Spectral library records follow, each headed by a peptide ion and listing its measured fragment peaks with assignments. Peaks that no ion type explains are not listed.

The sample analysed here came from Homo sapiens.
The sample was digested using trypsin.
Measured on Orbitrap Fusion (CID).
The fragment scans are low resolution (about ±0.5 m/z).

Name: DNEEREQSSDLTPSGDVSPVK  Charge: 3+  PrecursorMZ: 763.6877
343.24   39 y_3
430.31   45 y_4
443.27   345 y_9^2
652.32   158 b_11^2
693.83   223 b_12-H2O^2
694.91   256 y_14^2
701.51   83 y_7
702.85   925 b_12^2
751.65   89 b_13^2
755.43   82 b_6-H2O
788.47   65 y_8
885.57   1000 y_9
886.57   476 y_9 isotope
901.44   34 b_7
930.53   52 b_17^2
986.63   183 y_10
987.60   81 y_10 isotope
1099.64   44 y_11
1303.68   30 b_11
1404.74   132 b_12
1405.64   100 b_12 isotope
How sure: high, 99%